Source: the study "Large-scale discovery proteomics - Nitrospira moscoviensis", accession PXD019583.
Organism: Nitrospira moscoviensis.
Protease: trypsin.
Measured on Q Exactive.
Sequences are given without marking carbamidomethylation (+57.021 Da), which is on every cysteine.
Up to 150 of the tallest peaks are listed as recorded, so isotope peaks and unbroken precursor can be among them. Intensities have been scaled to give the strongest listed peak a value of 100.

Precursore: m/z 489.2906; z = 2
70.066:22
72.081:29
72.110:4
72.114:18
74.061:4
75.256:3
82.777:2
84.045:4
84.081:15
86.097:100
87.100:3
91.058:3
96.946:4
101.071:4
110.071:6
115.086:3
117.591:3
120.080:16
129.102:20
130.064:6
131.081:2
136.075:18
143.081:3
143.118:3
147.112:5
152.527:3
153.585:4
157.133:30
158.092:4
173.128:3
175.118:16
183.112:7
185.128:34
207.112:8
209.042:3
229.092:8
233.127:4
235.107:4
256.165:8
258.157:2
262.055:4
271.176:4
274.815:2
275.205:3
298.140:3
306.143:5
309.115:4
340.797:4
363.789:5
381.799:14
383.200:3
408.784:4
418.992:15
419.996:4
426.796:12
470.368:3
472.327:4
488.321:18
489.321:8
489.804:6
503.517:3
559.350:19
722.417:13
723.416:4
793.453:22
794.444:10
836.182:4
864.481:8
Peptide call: LAAYASLIR (99%)
Chemical formula: C45H76N12O12; Calculated monoisotopic mass: 976.5706 Da; Mass error: -4.0 ppm; Cleavages seen: 4 of 8; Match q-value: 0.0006; Protein's organism: Nitrospira moscoviensis; Measured neutral mass: 976.567 Da; Residues whose order the peaks leave open: L1-A2, A5-I8
Fragment assignments: imm L/I at 86.10; b2+ at 185.13; a2+ at 157.13; y7+ at 793.45; y5+ at 559.35; imm Y at 136.08; y1+ at 175.12; y6+ at 722.42; AY-CO internal at 207.11; b3+ at 256.17; AAY internal at 306.14; y6+ M+1 at 723.42; y1-NH3+ at 158.09; y2-NH3+ at 271.18; AY internal at 235.11; AA internal at 143.08; imm L/I M+1 at 87.10; AA-CO internal at 115.09